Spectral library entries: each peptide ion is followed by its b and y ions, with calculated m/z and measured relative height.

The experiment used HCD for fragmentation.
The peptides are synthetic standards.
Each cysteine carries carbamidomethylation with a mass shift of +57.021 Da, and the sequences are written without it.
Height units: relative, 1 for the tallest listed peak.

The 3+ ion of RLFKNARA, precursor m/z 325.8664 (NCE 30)
<pre>
* Peak: 246.156 / 0.23 y2
* Peak: 270.192 / 0.49 b2
* Peak: 273.182 / 0.02 b4^2+
* Peak: 280.169 / 0.02 y5^2+
* Peak: 317.193 / 0.45 y3
* Peak: 330.203 / 0.04 b5^2+
* Peak: 417.261 / 0.38 b3
* Peak: 431.236 / 1.00 y4
* Peak: 545.356 / 0.08 b4
* Peak: 559.331 / 0.12 y5
* Peak: 706.399 / 0.02 y6
</pre>

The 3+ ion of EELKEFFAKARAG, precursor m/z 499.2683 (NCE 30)
<pre>
* Peak: 147.076 / 0.08 y2
* Peak: 251.658 / 0.26 y5^2+
* Peak: 259.092 / 0.32 b2
* Peak: 287.177 / 0.31 y6^2+
* Peak: 360.711 / 0.21 y7^2+
* Peak: 374.215 / 0.88 y4
* Peak: 434.245 / 0.45 y8^2+
* Peak: 502.310 / 0.89 y5
* Peak: 562.814 / 0.92 y10^2+
* Peak: 573.347 / 0.95 y6
* Peak: 619.356 / 1.00 y11^2+
* Peak: 629.314 / 0.06 b5
* Peak: 675.364 / 0.07 b11^2+
* Peak: 683.878 / 0.08 y12^2+
* Peak: 720.415 / 0.26 y7
* Peak: 776.383 / 0.11 b6
* Peak: 867.484 / 0.13 y8
* Peak: 996.526 / 0.14 y9
</pre>

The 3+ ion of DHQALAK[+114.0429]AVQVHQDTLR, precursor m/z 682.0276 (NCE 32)
<pre>
* Peak: 175.119 / 0.31 y1
* Peak: 253.093 / 1.00 b2
* Peak: 381.152 / 0.35 b3
* Peak: 385.201 / 0.18 y6^2+
* Peak: 389.251 / 0.32 y3
* Peak: 452.189 / 0.23 b4
* Peak: 504.278 / 0.19 y4
* Peak: 632.336 / 0.35 y5
* Peak: 636.310 / 0.16 b6
* Peak: 740.405 / 0.23 y12^2+
* Peak: 769.395 / 0.50 y6
* Peak: 796.947 / 0.13 y13^2+
* Peak: 832.466 / 0.24 y14^2+
* Peak: 868.464 / 0.33 y7
* Peak: 878.448 / 0.17 b7
* Peak: 896.495 / 0.20 y15^2+
* Peak: 996.522 / 0.49 y8
* Peak: 1095.591 / 0.21 y9
* Peak: 1166.628 / 0.30 y10
</pre>

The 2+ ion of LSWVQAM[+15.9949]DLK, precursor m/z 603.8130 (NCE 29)
<pre>
* Peak: 147.113 / 0.10 y1
* Peak: 201.123 / 0.20 b2
* Peak: 260.197 / 0.18 y2
* Peak: 361.181 / 0.02 y6^2+
* Peak: 375.224 / 0.07 y3
* Peak: 387.203 / 0.20 b3
* Peak: 410.715 / 0.03 y7^2+
* Peak: 486.271 / 0.06 b4
* Peak: 503.755 / 0.17 y8^2+
* Peak: 522.259 / 0.11 y4
* Peak: 547.271 / 0.04 y9^2+
* Peak: 593.296 / 0.45 y5
* Peak: 721.355 / 1.00 y6
* Peak: 820.423 / 0.87 y7
* Peak: 947.429 / 0.02 b8
* Peak: 1006.503 / 0.34 y8
* Peak: 1093.535 / 0.25 y9
</pre>

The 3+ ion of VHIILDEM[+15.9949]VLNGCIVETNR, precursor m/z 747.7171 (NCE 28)
<pre>
* Peak: 175.119 / 0.09 y1
* Peak: 237.135 / 0.28 b2
* Peak: 289.162 / 0.11 y2
* Peak: 350.219 / 0.24 b3
* Peak: 390.210 / 0.29 y3
* Peak: 410.732 / 0.06 b7^2+
* Peak: 446.221 / 0.07 y7^2+
* Peak: 463.303 / 0.17 b4
* Peak: 484.250 / 0.50 b8^2+
* Peak: 519.252 / 0.63 y4
* Peak: 531.753 / 0.02 y9^2+
* Peak: 533.784 / 0.18 b9^2+
* Peak: 576.387 / 0.23 b5
* Peak: 588.296 / 0.03 y10^2+
* Peak: 590.326 / 0.03 b10^2+
* Peak: 618.321 / 1.00 y5
* Peak: 647.347 / 0.06 b11^2+
* Peak: 675.858 / 0.11 b12^2+
* Peak: 691.414 / 0.19 b6
* Peak: 731.405 / 0.43 y6
* Peak: 755.873 / 0.06 b13^2+
* Peak: 820.456 / 0.29 b7
* Peak: 891.435 / 0.23 y7
* Peak: 948.457 / 0.65 y8
* Peak: 967.492 / 0.75 b8
* Peak: 1062.500 / 0.95 y9
* Peak: 1066.560 / 0.59 b9
* Peak: 1175.584 / 0.20 y10
* Peak: 1179.644 / 0.16 b10
* Peak: 1274.652 / 0.03 y11
* Peak: 1350.709 / 0.03 b12
</pre>

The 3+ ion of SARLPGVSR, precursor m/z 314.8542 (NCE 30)
<pre>
* Peak: 158.092 / 0.18 b3^2+
* Peak: 159.076 / 0.06 b2
* Peak: 175.119 / 0.27 y1
* Peak: 258.150 / 0.15 y5^2+
* Peak: 262.151 / 0.46 y2
* Peak: 314.692 / 0.04 y6^2+
* Peak: 315.178 / 1.00 b3
* Peak: 361.219 / 0.23 y3
* Peak: 392.743 / 0.25 y7^2+
* Peak: 418.241 / 0.82 y4
* Peak: 428.262 / 0.82 b4
* Peak: 515.294 / 0.34 y5
* Peak: 582.336 / 0.29 b6
* Peak: 628.378 / 0.06 y6
</pre>

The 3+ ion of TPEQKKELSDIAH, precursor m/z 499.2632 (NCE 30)
<pre>
* Peak: 156.077 / 1.00 y1
* Peak: 199.108 / 0.32 b2
* Peak: 227.114 / 0.16 y2
* Peak: 340.198 / 0.21 y3
* Peak: 421.224 / 0.16 b7^2+
* Peak: 455.225 / 0.16 y4
* Peak: 477.766 / 0.21 b8^2+
* Peak: 520.790 / 0.11 y9^2+
* Peak: 542.257 / 0.42 y5
* Peak: 578.796 / 0.11 b10^2+
* Peak: 584.820 / 0.21 y10^2+
* Peak: 635.338 / 0.16 b11^2+
* Peak: 649.341 / 0.42 y11^2+
* Peak: 655.341 / 0.11 y6
* Peak: 670.856 / 0.16 b12^2+
* Peak: 697.867 / 0.63 y12^2+
* Peak: 784.384 / 0.21 y7
</pre>

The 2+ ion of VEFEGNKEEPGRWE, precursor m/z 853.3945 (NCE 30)
<pre>
* Peak: 148.060 / 0.08 y1
* Peak: 229.118 / 0.49 b2
* Peak: 334.140 / 0.10 y2
* Peak: 376.187 / 0.15 b3
* Peak: 505.229 / 0.05 b4
* Peak: 547.262 / 0.06 y4
* Peak: 562.251 / 0.05 b5
* Peak: 572.773 / 0.05 y9^2+
* Peak: 601.283 / 0.21 y10^2+
* Peak: 644.315 / 1.00 y5
* Peak: 665.805 / 0.19 y11^2+
* Peak: 676.294 / 0.05 b6
* Peak: 686.828 / 0.15 b12^2+
* Peak: 739.339 / 0.75 y12^2+
* Peak: 773.358 / 0.38 y6
* Peak: 803.860 / 0.25 y13^2+
* Peak: 902.400 / 0.41 y7
* Peak: 933.431 / 0.14 b8
* Peak: 1030.495 / 0.19 y8
* Peak: 1062.474 / 0.20 b9
* Peak: 1144.538 / 0.11 y9
* Peak: 1201.560 / 0.38 y10
* Peak: 1330.602 / 0.12 y11
* Peak: 1477.671 / 0.11 y12
</pre>

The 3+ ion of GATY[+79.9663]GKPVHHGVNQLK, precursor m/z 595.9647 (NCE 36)
<pre>
* Peak: 129.066 / 0.29 b2
* Peak: 147.113 / 0.46 y1
* Peak: 230.114 / 0.20 b3
* Peak: 260.197 / 0.24 y2
* Peak: 388.255 / 0.03 y3
* Peak: 398.227 / 0.80 y7^2+
* Peak: 466.757 / 0.33 y8^2+
* Peak: 473.143 / 0.05 b4
* Peak: 502.298 / 0.21 y4
* Peak: 564.817 / 0.72 y10^2+
* Peak: 593.264 / 0.02 b11^2+
* Peak: 601.367 / 0.11 y5
* Peak: 628.865 / 0.08 y11^2+
* Peak: 642.798 / 0.07 b12^2+
* Peak: 657.375 / 0.47 y12^2+
* Peak: 658.260 / 0.06 b6
* Peak: 658.388 / 1.00 y6
* Peak: 699.819 / 0.49 b13^2+
* Peak: 763.849 / 0.17 b14^2+
* Peak: 778.890 / 0.31 y13^2+
* Peak: 795.447 / 0.60 y7
* Peak: 829.414 / 0.23 y14^2+
* Peak: 854.381 / 0.06 b8
* Peak: 932.506 / 0.21 y8
* Peak: 991.440 / 0.20 b9
* Peak: 1031.574 / 0.04 y9
* Peak: 1128.627 / 0.31 y10
</pre>